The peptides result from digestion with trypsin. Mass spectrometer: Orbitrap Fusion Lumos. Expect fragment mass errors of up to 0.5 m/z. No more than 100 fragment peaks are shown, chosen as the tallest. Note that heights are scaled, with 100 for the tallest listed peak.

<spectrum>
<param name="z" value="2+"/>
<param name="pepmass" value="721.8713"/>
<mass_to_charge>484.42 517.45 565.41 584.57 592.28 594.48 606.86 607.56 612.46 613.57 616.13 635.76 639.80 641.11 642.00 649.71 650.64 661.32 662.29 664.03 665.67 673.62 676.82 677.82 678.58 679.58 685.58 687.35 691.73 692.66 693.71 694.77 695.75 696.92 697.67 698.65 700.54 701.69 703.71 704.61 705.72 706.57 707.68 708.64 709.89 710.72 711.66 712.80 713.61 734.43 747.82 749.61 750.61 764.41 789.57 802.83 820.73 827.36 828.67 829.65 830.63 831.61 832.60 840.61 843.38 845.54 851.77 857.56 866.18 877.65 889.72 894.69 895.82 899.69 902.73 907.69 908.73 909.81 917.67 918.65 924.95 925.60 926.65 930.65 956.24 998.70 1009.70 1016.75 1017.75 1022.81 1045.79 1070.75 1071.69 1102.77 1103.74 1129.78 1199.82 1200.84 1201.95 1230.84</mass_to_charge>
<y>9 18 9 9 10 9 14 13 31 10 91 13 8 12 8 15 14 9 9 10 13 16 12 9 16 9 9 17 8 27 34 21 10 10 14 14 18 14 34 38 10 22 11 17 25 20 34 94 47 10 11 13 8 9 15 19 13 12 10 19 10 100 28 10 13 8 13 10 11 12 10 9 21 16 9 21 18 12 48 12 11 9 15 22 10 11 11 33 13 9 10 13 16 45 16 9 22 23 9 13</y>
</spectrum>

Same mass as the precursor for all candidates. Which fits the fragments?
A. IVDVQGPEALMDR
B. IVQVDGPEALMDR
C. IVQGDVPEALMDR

It is C, IVQGDVPEALMDR.

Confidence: 0.98
Interpreted peaks:
831.61,y7
712.80,precursor-H2O++
616.13,y11++
1102.77,y10
612.46,b6
832.60,y7 isotope
930.65,y8
1103.74,y10 isotope
1230.84,y11
613.57,b6 isotope
1045.79,y9
734.43,y6
594.48,b6-H2O
1022.81,b10